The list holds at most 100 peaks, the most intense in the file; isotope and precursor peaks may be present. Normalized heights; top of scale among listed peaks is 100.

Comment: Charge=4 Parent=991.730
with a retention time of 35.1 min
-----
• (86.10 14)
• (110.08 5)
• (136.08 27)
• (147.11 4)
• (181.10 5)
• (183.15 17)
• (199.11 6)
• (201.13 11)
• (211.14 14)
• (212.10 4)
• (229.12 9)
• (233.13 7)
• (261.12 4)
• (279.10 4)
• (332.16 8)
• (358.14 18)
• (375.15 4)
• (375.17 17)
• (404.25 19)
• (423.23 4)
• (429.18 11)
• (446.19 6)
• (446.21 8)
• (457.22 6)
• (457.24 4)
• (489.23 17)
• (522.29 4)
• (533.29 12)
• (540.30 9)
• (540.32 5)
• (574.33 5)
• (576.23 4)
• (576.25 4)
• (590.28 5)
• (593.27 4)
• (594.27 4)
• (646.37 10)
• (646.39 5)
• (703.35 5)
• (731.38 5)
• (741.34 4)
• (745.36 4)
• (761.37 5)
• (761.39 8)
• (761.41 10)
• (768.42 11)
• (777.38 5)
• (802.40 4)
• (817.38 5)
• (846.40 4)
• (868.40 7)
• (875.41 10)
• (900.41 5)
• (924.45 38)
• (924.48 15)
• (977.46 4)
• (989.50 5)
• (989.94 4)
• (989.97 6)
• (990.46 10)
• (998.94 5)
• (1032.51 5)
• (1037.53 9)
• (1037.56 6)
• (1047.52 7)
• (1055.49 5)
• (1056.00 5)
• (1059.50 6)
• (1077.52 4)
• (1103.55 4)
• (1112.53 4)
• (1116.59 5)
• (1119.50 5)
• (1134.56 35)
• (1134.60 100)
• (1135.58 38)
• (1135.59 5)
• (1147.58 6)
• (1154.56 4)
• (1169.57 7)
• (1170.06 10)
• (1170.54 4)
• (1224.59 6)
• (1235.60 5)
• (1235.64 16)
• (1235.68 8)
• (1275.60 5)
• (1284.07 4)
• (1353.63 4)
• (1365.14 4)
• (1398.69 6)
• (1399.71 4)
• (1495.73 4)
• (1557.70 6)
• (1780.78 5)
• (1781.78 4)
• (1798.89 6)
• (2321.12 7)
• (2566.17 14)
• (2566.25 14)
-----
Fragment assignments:
136.08,imm Y
147.11,y(1)
201.13,internal LD-CO
212.10,b(2)
229.12,internal LD
279.10,internal DY
332.16,internal PYA
358.14,b(3)-NH3
375.17,b(3)
404.25,y(4)
429.18,b(4)-NH3
446.21,b(4)
533.29,y(5)
540.30,internal PTILD
576.25,b(5)-NH3
593.27,b(5)
646.37,y(6)
761.41,y(7)
868.40,b(7)
924.48,y(8)
989.97,b(17)-H2O(2+)
1037.56,y(9)
1103.55,b(19)-NH3(2+)
1116.59,y(10)-H2O
1119.50,b(9)
1134.60,y(10)
1169.57,b(20)(2+)
1235.60,b(32)(3+)
1235.64,y(11)
1365.14,b(23)(2+)
1398.69,y(12)
1495.73,y(13)-H2O
2321.12,b(20)-NH3
2566.25,b(22)
Peptide call: NPYAFFQNHTQAHIEPTILDLDYTPLYDLESGIK
Posterior probability: 0.99
Formula: C183H267N43O56; Monoisotopic mass: 3962.9367 Da; Bond coverage: 18 of 33; Taxon: Helicobacter pylori; Measured neutral mass: 3962.891 Da

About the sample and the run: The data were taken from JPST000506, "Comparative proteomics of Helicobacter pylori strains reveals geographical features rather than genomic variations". Sample details: organism: Helicobacter pylori. Digestion of the proteins employed trypsin.